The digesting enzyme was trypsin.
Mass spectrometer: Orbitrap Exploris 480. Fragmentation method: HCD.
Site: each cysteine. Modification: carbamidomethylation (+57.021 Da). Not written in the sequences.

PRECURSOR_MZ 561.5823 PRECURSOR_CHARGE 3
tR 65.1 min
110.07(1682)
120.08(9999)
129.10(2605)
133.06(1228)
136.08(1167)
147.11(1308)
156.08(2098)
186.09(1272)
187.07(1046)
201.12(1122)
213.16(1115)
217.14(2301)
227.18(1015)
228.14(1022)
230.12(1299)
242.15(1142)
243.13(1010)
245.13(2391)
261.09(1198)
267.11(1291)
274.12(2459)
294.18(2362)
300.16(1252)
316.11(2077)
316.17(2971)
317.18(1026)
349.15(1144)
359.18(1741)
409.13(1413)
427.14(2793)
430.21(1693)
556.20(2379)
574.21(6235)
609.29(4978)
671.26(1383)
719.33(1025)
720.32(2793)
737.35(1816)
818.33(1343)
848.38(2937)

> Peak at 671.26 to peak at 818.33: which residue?
A residue mass of 147.07, that of phenylalanine (F), matches the observed gap of 147.07.

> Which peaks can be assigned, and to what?
y1 +K = 147.11, y2 +F = 294.18, y5 +GEE = 609.29, y6 +Q = 737.35, b2 +EH = 267.11, b3 +C = 427.14, b4 +F = 574.21, b5 +P = 671.26, b6 +F = 818.33, y1-H2O = 129.10, y6-H2O = 719.33, y6-NH3 = 720.32, y7-NH3 = 848.38, b3-H2O = 409.13, b4-H2O = 556.20, int. QG = 186.09, int. GE = 187.07, int. FP-CO = 217.14, int. FP = 245.13, int. GEE = 316.11, imm H = 110.07, imm F = 120.08

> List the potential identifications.
#1 EHCFPFQQGEEFK, probability 0.99

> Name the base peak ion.
Ion imm F is the peak at m/z 120.08: the immonium ion of phenylalanine.

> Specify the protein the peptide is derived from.
Galectin (lgals2b, A0AB32TSX7), residues 76 to 88.